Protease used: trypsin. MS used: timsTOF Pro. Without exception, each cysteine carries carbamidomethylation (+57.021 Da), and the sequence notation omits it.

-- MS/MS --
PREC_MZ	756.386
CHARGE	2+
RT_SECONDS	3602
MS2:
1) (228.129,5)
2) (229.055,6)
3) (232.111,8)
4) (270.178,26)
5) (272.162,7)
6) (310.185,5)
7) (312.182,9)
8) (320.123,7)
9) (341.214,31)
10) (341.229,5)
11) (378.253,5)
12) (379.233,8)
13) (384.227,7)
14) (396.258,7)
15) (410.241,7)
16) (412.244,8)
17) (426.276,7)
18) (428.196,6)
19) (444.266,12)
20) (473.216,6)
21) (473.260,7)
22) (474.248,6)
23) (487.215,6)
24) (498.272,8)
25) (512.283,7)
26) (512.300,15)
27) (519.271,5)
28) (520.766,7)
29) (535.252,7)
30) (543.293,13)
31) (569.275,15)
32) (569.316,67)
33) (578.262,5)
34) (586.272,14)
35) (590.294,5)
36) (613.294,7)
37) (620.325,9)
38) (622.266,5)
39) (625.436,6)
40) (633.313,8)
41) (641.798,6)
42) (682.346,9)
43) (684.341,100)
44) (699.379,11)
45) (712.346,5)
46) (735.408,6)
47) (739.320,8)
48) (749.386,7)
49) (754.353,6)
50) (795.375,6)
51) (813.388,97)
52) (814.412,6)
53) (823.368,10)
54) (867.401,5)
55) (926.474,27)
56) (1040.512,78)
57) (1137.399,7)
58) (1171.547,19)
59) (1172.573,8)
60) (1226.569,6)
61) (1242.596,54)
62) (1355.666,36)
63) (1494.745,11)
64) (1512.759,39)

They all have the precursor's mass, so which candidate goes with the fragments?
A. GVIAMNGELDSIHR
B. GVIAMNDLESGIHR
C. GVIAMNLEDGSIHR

Answer: C, GVIAMNLEDGSIHR. Matches among the b and y ions: 11 for A, 12 for B and 15 for C.

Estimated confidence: very high, 99%
Annotated peaks: 270.18 [b3], 312.18 [y2], 341.21 [b4], 512.30 [y4], 520.77 [y9++], 569.28 [b6-NH3], 569.32 [y5], 586.27 [y10++], 613.29 [y11-NH3++], 684.34 [y6], 699.38 [b7], 795.38 [y7-H2O], 813.39 [y7], 926.47 [y8], 1040.51 [y9], 1171.55 [y10], 1242.60 [y11], 1355.67 [y12]